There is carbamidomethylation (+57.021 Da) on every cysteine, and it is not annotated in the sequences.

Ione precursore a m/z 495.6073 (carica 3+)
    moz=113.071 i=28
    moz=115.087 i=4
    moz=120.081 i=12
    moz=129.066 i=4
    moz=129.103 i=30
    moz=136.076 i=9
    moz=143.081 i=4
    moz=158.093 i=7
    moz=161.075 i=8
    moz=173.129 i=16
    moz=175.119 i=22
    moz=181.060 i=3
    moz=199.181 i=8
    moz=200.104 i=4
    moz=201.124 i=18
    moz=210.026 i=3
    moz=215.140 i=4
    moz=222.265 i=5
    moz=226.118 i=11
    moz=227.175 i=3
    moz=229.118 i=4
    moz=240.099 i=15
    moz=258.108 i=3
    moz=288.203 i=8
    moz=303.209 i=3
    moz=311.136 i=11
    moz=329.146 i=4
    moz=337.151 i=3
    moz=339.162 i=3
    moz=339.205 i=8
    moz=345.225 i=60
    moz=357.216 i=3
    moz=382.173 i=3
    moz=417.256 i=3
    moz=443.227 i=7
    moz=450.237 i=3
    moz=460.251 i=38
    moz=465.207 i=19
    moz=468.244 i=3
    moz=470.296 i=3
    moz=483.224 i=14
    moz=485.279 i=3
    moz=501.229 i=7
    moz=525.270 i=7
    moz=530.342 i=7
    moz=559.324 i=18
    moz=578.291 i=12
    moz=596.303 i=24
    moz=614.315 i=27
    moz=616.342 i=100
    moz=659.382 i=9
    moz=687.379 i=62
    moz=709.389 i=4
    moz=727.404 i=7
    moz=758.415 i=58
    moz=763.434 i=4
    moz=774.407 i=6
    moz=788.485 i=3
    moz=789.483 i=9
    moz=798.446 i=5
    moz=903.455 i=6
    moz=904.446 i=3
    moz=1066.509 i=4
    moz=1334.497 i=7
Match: EQAATLIAAGVDGLR (99%)
Mods: none; Matched intensity: 66%; Protein match: Inosine-5'-monophosphate dehydrogenase (BJF96_g4353, A0A444S9X2); Location: 320-334; Protein's organism: Verticillium dahliae; Precursor neutral mass: 1483.800 Da; Residues the ladder does not order: E1-Q2, A4-T5
Explained peaks:
* 175.119 = y1
* 288.203 = y2
* 345.225 = y3
* 460.251 = y4
* 559.324 = y5
* 616.342 = y6
* 687.379 = y7
* 758.415 = y8
* 258.108 = b2
* 329.146 = b3
* 501.229 = b5
* 614.315 = b6
* 727.404 = b7
* 158.093 = y1-NH3
* 443.227 = y4-NH3
* 240.099 = b2-H2O
* 311.136 = b3-H2O
* 382.173 = b4-H2O
* 483.224 = b5-H2O
* 596.303 = b6-H2O
* 709.389 = b7-H2O
* 115.087 = internal AA-CO
* 129.066 = internal AG
* 143.081 = internal AA
* 199.181 = internal LI-CO
* 200.104 = internal QA
* 215.140 = internal TL
* 227.175 = internal LI
* 357.216 = internal AATL

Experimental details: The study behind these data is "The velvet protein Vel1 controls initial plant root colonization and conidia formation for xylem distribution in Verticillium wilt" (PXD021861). Source species: Verticillium dahliae JR2. Recorded for this sample: strain: JR2; material: mycelium; medium: potato dextrose medium; time: 72 h growth; extract: GFP-Trap affinity pull-down. enzyme=trypsin. Acquisition was done on Q Exactive HF. The software merged each recognised isotope cluster into one peak at charge 1.